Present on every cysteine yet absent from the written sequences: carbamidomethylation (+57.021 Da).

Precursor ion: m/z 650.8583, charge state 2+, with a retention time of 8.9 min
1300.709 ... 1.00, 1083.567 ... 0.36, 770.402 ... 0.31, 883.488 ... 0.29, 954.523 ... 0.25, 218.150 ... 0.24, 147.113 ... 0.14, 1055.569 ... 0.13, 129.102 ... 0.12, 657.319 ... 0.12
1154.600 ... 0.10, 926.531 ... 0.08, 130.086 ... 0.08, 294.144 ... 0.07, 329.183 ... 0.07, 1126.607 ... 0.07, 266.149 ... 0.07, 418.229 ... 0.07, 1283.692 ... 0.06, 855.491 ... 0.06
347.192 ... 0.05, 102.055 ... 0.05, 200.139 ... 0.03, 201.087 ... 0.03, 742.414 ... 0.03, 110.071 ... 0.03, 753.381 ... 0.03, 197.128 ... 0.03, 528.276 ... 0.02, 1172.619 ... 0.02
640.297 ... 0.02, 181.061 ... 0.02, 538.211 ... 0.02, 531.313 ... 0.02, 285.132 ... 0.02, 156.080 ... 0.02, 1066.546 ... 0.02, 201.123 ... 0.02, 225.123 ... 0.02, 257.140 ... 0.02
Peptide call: REIEELLAEAK (prob. 99%)
Modifications: none | Calculated monoisotopic mass: 1299.7034 Da | Precursor mass error: -1.1 ppm | Matched intensity: 90% | Bond coverage: 7 of 10 | Observed mass: 1299.702 Da
Fragment matches: p (1300.709), b9 (1083.567), b6 (770.402), b7 (883.488), b8 (954.523), y2 (218.150), y1 (147.113), a9 (1055.569), y1-H2O (129.102), b5 (657.319), b10 (1154.600), a8 (926.531), y1-NH3 (130.086), y3-H2O (329.183), y10-H2O (1126.607), y4 (418.229), a7 (855.491), y3 (347.192), immonium E (102.055), y2-H2O (200.139), int AE (201.087), b6-NH3 (753.381), b4 (528.276), b5-NH3 (640.297), y5 (531.313), b9-NH3 (1066.546), y2-NH3 (201.123)

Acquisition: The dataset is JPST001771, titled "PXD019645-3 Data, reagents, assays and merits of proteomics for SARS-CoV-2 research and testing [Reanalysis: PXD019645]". Recorded for this sample: material: cells. Proteins were subjected to digestion with trypsin. Instrument = Orbitrap Fusion Lumos.